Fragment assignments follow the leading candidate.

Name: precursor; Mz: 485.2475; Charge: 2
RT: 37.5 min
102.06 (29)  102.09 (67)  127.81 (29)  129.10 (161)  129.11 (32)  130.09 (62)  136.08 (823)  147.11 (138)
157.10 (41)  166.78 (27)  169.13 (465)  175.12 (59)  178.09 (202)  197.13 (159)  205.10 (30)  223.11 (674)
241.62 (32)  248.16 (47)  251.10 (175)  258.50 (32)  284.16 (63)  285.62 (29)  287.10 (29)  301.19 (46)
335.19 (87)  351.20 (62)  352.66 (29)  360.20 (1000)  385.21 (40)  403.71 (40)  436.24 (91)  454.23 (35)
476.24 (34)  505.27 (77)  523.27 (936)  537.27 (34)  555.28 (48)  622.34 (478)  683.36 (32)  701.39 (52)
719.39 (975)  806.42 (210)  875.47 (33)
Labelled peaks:
y7 2+	360.20
y7	719.39
y5	523.27
imm Y	136.08
a2	223.11
y6	622.34
internal PV-CO	169.13
y8	806.42
b2	251.10
y1-H2O	129.10
internal PV	197.13
y1	147.11
y4	436.24
y3	335.19
y5-H2O	505.27
internal SPV	284.16
y7-H2O 2+	351.20
y1-NH3	130.09
y2	248.16
y8 2+	403.71
internal PVST	385.21
parent-H2O 2+	476.24
Top candidate: YSPVSTSTK
Est. probability: 0.99
Modifications: none
Cleavages seen: 8 of 8
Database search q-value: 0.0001
Source protein: Large ribosomal subunit protein mL59 (MRPL25, P23369)
Protein positions: 27-35
Protein's organism: Saccharomyces cerevisiae
Precursor neutral mass: 968.480 Da

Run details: Sample from Saccharomyces cerevisiae. Sample details: material: mitochondria. The protease used was trypsin. Instrument for these spectra: Orbitrap Exploris 480.